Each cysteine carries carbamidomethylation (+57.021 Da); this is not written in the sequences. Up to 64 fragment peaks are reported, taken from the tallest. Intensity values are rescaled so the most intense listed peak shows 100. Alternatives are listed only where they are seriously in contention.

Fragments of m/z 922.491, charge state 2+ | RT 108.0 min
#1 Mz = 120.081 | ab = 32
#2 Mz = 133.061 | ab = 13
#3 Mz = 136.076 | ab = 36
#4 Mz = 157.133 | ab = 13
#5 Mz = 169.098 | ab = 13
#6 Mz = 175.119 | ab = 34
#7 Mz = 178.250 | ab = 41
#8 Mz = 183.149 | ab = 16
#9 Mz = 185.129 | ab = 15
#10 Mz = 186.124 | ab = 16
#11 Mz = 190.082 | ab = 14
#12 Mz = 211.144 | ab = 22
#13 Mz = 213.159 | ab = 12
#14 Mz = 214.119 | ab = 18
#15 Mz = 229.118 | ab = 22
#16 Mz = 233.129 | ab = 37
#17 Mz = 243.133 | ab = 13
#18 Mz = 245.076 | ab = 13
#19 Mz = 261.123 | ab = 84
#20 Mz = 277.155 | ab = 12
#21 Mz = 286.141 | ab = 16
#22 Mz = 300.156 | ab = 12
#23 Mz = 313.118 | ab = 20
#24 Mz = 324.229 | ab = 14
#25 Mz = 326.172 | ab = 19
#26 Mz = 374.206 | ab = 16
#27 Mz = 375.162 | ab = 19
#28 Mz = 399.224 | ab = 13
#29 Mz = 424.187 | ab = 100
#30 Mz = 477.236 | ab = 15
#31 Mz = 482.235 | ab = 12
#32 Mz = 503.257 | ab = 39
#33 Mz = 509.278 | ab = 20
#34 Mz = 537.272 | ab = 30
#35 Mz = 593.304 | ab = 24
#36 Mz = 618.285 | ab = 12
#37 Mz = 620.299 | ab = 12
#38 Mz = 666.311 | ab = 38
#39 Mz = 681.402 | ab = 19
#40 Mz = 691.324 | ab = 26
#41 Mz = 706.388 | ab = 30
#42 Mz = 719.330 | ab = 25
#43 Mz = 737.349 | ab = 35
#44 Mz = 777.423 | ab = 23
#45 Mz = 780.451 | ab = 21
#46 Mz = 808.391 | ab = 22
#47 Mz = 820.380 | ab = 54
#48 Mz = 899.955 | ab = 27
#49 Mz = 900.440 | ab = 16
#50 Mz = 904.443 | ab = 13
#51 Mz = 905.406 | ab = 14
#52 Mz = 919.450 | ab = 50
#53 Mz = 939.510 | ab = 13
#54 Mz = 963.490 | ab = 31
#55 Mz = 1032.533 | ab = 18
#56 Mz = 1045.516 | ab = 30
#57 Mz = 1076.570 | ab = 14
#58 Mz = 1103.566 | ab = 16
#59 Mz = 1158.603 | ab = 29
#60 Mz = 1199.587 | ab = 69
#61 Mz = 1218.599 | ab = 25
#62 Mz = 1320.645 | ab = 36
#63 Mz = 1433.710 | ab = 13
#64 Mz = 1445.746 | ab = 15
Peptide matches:
1) MVGGFQAPLSGLVNVLAGN	85%
2) another sequence or form	15%
Formula: C82H134N22O24S; Monoisotopic mass: 1842.9662 Da; Intensity explained: 15%; Cleavages seen: 7 of 18; Measured neutral mass: 1842.967 Da; Peptide ends: one end was not made by the enzyme
Peaks accounted for:
120.081  imm(F)
133.061  y1
190.082  y2
261.123  y3
374.206  y4
691.324  b7
1045.516  b11
1158.603  b12

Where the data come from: The sample was sourced from Moorella thermoacetica ATCC 39073. The sample: strain: ATCC 39073. Protease for the digest: trypsin. Acquisition details: instrument Orbitrap Fusion Lumos, fragmentation HCD.